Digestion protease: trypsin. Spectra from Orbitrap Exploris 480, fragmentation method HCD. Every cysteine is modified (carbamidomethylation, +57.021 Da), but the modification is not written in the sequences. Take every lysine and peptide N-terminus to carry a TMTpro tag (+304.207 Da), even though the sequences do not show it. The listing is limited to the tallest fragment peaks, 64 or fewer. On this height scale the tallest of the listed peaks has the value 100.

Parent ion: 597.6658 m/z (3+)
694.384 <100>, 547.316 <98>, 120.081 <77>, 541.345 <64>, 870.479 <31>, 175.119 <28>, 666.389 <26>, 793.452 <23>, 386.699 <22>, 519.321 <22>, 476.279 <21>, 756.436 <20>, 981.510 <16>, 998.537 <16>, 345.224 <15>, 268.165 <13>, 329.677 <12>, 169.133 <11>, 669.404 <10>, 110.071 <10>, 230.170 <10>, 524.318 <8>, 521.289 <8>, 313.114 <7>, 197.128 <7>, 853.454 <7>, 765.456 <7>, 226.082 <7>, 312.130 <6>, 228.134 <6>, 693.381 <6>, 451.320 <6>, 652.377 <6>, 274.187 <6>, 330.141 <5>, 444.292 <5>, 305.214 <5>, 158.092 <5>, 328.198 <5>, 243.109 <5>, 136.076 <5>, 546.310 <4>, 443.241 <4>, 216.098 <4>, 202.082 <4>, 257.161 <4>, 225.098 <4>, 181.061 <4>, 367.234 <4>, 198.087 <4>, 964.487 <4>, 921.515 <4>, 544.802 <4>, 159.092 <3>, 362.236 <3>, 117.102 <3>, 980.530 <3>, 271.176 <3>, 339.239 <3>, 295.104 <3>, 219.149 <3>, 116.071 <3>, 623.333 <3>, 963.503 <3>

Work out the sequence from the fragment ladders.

Taking the precursor at m/z 597.6658 with its charge of 3+, we get a neutral mass of 1789.976 Da.

y ladder (C-terminus first), start = water + proton (19.018):
y1 175.119: +156.101 = R
y2 274.187: +99.068 = V
y3 345.224: +71.037 = A
y4 444.292: +99.068 = V
y5 541.345: +97.053 = P
y6 669.404: +128.059 = Q
y7 756.436: +87.032 = S
y8 870.479: +114.043 = N
y9 998.537: +128.058 = Q
From the last y ion to the intact peptide (MH+): 792.45 = a gap that this step does not resolve

The b series goes from the N-terminus, and its starting value is a proton (1.007):
b1 362.236: +361.229 = G with the terminal +304.21
b 476.279: +114.043 = perhaps N, or G + G
b 547.316: +71.037 = A
b 694.384: +147.068 = F
b 793.452: +99.068 = V
b 921.515: +128.063 = Q

Combined: G(114.043 Da)AFVQNSQPVAVR. These steps give only the mass of each gap.

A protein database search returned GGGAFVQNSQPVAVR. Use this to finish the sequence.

- GG: calculated 114.043, observed 114.043
The whole peptide comes to 1789.976 Da, against 1789.976 measured.

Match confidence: 99%
Assignments:
m/z 120.081: imm. F
m/z 158.092: y(1)-NH3
m/z 169.133: internal PV-CO
m/z 175.119: y(1)
m/z 197.128: internal PV
m/z 198.087: internal SQ-H2O
m/z 202.082: internal NS
m/z 216.098: internal SQ
m/z 228.134: internal VQ
m/z 243.109: internal QN
m/z 257.161: y(2)-NH3
m/z 268.165: internal PVA
m/z 271.176: y(5)++
m/z 274.187: y(2)
m/z 305.214: tag ion
m/z 312.130: internal QNS-H2O
m/z 328.198: y(3)-NH3
m/z 330.141: internal QNS
m/z 345.224: y(3)
m/z 362.236: b(1)
m/z 367.234: internal PVAV
m/z 444.292: y(4)
m/z 476.279: b(3)
m/z 519.321: a(4)
m/z 524.318: y(5)-NH3
m/z 541.345: y(5)
m/z 547.316: b(4)
m/z 652.377: y(6)-NH3
m/z 666.389: a(5)
m/z 669.404: y(6)
m/z 694.384: b(5)
m/z 756.436: y(7)
m/z 765.456: a(6)
m/z 793.452: b(6)
m/z 853.454: y(8)-NH3
m/z 870.479: y(8)
m/z 921.515: b(7)
m/z 980.530: y(9)-H2O
m/z 981.510: y(9)-NH3
m/z 998.537: y(9)